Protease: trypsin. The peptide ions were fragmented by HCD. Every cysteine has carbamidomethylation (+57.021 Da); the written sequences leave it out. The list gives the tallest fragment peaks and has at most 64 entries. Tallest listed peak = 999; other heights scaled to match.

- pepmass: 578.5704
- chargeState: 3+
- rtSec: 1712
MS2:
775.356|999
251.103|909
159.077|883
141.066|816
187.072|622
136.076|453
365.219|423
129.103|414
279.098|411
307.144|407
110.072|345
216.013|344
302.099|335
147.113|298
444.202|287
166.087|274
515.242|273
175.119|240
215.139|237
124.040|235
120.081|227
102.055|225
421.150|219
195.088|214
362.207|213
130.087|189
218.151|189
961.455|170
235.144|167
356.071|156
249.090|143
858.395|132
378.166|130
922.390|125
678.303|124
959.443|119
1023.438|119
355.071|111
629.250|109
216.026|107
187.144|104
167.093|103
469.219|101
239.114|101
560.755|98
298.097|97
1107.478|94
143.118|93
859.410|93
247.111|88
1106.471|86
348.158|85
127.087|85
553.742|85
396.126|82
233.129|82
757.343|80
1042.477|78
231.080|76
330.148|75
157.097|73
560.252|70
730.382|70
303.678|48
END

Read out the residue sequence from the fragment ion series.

Precursor neutral mass is 1732.689 Da (m/z 578.5704, charge state 3+).

From the C-terminus, the y series, with water plus one proton (19.018) as its origin:
y1 147.113: +128.095 = K
y2 307.144: +160.031 = C(+57.02)
y3 444.202: +137.058 = H
y4 515.242: +71.040 = A
y5 678.303: +163.061 = Y
y6 775.356: +97.053 = P
y7 922.390: +147.034 = M(+15.99)
y8 1023.438: +101.048 = T
From the end of the y ladder to the whole peptide (MH+): 710.26 = a gap (residues unknown)

b ions in order from the N-terminus, measured from a proton (1.007):
b ion 187.072: +186.065 = tentatively W, or A + D, or E + G, order unknown
b ion 302.099: +115.027 = D

Between the cleavages of b 302.099 and y 1023.438, by the precursor mass: 409.17 = a gap (residues unknown)

Together the steps give (186.065 Da)D(409.17 Da)TM(ox)PYAHCK, with each open stretch written as its mass.

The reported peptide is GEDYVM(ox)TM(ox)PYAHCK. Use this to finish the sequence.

The gap of 186.065 is GE, calculated 186.064.
The gap of 409.17 is YVM(ox), calculated 409.167.
Total: 1732.690 Da calculated, 1732.689 Da from the precursor.

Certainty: 99%
Identified fragments: y(1) 147.113 | y(2) 307.144 | y(3) 444.202 | y(4) 515.242 | y(5) 678.303 | y(6) 775.356 | y(7) 922.390 | y(8) 1023.438 | b(2) 187.072 | b(3) 302.099 | y(1)-H2O 129.103 | y(1)-NH3 130.087 | y(7)-CH4SO 858.395 | y(8)-CH4SO 959.443 | y(9)-CH4SO 1106.471 | a(2) 159.077 | VM(ox)T-H2O internal 330.148 | VM(ox)T internal 348.158 | DYV internal 378.166 | M(ox)TM(ox) internal 396.126 | PYAH internal 469.219 | PYAHC internal 629.250 | imm E 102.055 | imm H 110.072 | imm Y 136.076 | y(9)-CH4SO isotope 1107.478